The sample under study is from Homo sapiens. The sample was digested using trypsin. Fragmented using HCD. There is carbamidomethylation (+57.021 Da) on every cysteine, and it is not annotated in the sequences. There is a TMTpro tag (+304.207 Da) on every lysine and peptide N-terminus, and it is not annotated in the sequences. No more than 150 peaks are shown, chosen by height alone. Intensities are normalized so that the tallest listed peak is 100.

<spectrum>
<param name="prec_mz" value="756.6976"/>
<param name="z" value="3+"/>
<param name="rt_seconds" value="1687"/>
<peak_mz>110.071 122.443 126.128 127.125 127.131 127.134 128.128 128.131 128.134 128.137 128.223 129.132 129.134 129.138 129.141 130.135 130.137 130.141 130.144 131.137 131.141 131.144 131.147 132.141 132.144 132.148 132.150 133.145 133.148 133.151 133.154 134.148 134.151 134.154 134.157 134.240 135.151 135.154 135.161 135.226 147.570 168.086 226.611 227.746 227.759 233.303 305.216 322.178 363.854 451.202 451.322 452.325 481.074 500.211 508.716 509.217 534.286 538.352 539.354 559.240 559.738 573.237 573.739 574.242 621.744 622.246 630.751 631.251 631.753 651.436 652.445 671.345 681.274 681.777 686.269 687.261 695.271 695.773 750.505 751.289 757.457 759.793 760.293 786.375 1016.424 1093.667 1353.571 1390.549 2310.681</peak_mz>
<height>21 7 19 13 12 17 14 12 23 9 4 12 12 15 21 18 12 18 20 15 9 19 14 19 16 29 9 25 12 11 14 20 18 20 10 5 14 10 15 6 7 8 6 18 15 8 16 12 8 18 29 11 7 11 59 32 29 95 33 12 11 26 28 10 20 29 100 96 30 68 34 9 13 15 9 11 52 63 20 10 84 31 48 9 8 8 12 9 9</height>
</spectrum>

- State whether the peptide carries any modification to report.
  Modifications to report: none.

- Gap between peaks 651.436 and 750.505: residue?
  They sit 99.069 apart, and that matches valine (V) (residue mass 99.068).

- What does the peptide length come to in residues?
  The peptide is 14 residues long.

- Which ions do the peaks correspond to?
  - y1 +K, 451.322
- y2 +S, 538.352
- y3 +I, 651.436
- y4 +V, 750.505
- b2 +ND, 534.286
- b3 +H, 671.345
- b4 +D, 786.375
- b5++ +D, 451.202
- b6 +D, 1016.424
- b6++, 508.716
- b7++ +E, 573.237
- b8++ +D, 630.751
- b9++ +E, 695.271
- b10++ +E, 759.793
- b8-H2O++, 621.744
- b9-H2O++, 686.269
- H immonium, 110.071
- cleaved tag, 305.216
- reporter ion, 126.128
- reporter ion, 127.125
- reporter ion, 127.131
- reporter ion, 127.134
- reporter ion, 128.128
- reporter ion, 128.131
- reporter ion, 128.134
- reporter ion, 128.137
- reporter ion, 129.132
- reporter ion, 129.134
- reporter ion, 129.138
- reporter ion, 129.141
- reporter ion, 130.135
- reporter ion, 130.137
- reporter ion, 130.141
- reporter ion, 130.144
- reporter ion, 131.137
- reporter ion, 131.141
- reporter ion, 131.144
- reporter ion, 131.147
- reporter ion, 132.141
- reporter ion, 132.144
- reporter ion, 132.148
- reporter ion, 132.150
- reporter ion, 133.145
- reporter ion, 133.148
- reporter ion, 133.151
- reporter ion, 133.154
- reporter ion, 134.148
- reporter ion, 134.151
- reporter ion, 134.154
- reporter ion, 134.157
- reporter ion, 135.151
- reporter ion, 135.154
- reporter ion, 135.161
- y1 iso1, 452.325
- b6++ iso1, 509.217
- y2 iso1, 539.354
- b7++ iso1, 573.739
- b7++ iso2, 574.242
- b8-H2O++ iso1, 622.246
- b8++ iso1, 631.251
- b8++ iso2, 631.753
- y3 iso1, 652.445
- b9++ iso1, 695.773
- b10++ iso1, 760.293

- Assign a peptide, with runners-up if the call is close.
  NDHDDDEDEEVISK [near certain]